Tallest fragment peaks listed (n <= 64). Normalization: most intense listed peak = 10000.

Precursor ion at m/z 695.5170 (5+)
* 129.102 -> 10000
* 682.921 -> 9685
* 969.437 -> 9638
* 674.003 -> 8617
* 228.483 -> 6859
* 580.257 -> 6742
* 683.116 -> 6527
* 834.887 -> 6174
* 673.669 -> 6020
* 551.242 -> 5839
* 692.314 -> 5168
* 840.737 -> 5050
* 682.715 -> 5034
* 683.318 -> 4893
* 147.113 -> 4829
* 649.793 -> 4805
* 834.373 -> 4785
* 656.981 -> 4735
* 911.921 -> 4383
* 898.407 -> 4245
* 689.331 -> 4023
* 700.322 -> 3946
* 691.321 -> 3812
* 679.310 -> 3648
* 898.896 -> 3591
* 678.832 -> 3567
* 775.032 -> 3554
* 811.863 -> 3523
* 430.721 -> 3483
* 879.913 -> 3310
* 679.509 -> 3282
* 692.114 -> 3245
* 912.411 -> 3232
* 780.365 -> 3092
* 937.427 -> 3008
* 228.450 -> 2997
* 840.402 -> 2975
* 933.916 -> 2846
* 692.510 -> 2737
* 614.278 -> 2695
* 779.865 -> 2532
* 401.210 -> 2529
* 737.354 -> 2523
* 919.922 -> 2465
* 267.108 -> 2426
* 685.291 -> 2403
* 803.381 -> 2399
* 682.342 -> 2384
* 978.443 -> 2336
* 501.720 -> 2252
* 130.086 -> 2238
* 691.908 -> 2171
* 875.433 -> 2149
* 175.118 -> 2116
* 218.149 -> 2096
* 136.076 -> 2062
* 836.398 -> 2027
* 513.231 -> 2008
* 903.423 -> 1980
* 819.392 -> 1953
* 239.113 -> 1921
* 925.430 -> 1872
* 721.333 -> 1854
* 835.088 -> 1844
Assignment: HESYRGNASPGAATHDSLSDYGPQDSRPTPM(ox)R
Confidence in the match: probable
PTMs: oxidation on M31 | Calculated mass: 3472.5451 Da | Protein: Transcription factor 20 (TCF20, Q9UGU0) | Location: 958-989 | Species: Homo sapiens | Measured neutral mass: 3472.549 Da
What each peak is: 175.118: y1 | 430.721: y7++ | 811.863: y14++ | 911.921: y16++ | 969.437: y17++ | 692.314: y18+++ | 267.108: b2 | 501.720: b9++ | 614.278: b12++ | 649.793: b13++ | 700.322: b14++ | 551.242: b16+++ | 580.257: b17+++ | 685.291: b20+++ | 779.865: y14-CH4SO++ | 903.423: y16-NH3++ | 691.321: b14-H2O++ | 239.113: a2 | 682.715: parent-CH4SO^5 | 691.908: parent-H2O^5 | 692.114: parent-NH3^5 | 136.076: Imm-Y | 682.921: parent-CH4SO^5 M+1 | 683.116: parent-CH4SO^5 M+2 | 683.318: parent-CH4SO^5 M+3 | 780.365: y14-CH4SO++ M+1

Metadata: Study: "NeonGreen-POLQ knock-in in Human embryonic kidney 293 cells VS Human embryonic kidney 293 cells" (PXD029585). Organism: Homo sapiens. Recorded for this sample: strain: HEK-293T; material: nuclear extract; extract: mNeonGreen-Trap immunoprecipitation. For digestion, trypsin was used. Data were collected with HCD fragmentation on Orbitrap Exploris 480.